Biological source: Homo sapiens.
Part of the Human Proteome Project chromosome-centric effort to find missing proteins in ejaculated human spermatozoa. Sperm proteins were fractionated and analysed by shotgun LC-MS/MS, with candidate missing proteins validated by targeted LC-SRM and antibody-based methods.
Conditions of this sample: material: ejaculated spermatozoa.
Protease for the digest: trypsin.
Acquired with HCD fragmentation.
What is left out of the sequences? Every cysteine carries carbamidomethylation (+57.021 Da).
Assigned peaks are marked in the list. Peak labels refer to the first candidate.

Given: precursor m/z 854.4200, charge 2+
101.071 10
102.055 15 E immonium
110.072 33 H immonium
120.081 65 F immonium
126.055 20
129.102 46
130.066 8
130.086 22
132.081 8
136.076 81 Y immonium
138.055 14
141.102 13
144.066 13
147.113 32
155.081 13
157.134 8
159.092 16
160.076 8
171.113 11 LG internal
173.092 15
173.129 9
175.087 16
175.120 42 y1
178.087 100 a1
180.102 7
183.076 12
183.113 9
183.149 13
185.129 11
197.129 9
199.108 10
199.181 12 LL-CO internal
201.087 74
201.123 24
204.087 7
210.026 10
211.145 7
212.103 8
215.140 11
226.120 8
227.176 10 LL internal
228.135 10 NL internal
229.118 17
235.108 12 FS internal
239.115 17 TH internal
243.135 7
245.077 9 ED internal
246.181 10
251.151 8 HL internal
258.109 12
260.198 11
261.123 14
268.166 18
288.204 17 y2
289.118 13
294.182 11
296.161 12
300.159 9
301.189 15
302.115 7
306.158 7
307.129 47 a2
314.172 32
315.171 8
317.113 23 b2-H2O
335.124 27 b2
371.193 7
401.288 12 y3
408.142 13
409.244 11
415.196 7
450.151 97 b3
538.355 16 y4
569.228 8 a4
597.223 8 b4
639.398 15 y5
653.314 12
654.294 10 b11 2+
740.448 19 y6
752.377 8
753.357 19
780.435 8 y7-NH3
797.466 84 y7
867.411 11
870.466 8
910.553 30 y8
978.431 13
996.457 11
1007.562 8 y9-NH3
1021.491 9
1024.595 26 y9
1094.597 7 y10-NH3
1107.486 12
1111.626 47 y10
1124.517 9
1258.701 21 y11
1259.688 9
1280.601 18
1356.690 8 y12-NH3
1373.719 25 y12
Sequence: [+42.0106]-YEDFSNLGTTHLLR
How sure: 99%
Modified residues: acetylation on the N-terminus
Chemical formula: C76H114N20O25
Source protein: Cytochrome b-c1 complex subunit 2, mitochondrial (UQCRC2, P22695)
Protein positions: 71-84
Organism: Homo sapiens
Order not fixed by the main ion series: Y1-E2